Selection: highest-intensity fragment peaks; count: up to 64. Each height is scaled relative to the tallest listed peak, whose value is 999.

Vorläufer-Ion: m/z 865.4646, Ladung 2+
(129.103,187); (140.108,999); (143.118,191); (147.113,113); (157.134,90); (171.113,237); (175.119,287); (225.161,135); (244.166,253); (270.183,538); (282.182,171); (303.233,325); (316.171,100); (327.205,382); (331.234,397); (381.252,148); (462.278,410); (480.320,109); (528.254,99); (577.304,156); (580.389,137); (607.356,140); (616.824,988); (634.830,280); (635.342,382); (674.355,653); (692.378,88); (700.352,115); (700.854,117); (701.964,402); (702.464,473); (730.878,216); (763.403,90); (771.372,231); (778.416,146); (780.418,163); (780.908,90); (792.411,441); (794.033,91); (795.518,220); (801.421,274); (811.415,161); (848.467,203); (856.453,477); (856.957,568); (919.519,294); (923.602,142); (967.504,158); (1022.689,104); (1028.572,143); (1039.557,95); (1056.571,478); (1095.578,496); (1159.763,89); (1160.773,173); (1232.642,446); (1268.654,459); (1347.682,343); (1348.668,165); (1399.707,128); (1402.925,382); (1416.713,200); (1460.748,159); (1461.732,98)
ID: GLVLDHGARHPDMK(prop)K
Confidence in the match: very likely, 90%
Lower-ranked matches: n/a
Formula: C75H124N24O21S; Calculated mass: 1728.9094 Da; Precursor mass error: +3.1 ppm; Share of listed intensity explained: 59%; Measured neutral mass: 1728.915 Da; Order taken from the database: G1-L2
Matched peaks: y_1-H2O = 129.10; a_2 = 143.12; y_1 = 147.11; b_2 = 171.11; b_3 = 270.18; int. MK(prop) = 316.17; y_2 = 331.23; y_3 = 462.28; int. PDMK(prop) = 528.25; y_4 = 577.30; y_10 2+ = 616.82; b_12 2+ = 634.83; y_5 = 674.36; b_7 = 692.38; b_13 2+ = 700.35; b_13 2+ iso1 = 700.85; y_12 2+ = 730.88; b_8 = 763.40; y_13 2+ = 780.42; b_14 2+ = 792.41; y_6 = 811.42; parent-H2O 2+ = 856.45; parent-NH3 2+ = 856.96; b_9 = 919.52; y_7 = 967.50; a_10 = 1028.57; b_10-NH3 = 1039.56; b_10 = 1056.57; y_9 = 1095.58; y_10 = 1232.64; b_12 = 1268.65; y_11 = 1347.68; b_13 = 1399.71; y_12 = 1460.75

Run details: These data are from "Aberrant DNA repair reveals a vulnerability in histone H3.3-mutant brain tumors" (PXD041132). Source species: Homo sapiens. Sample conditions: strain: U2OS; material: cells (histone gel bands from total extract). Digestion of the proteins employed trypsin. Run on Q Exactive HF, fragmented with HCD.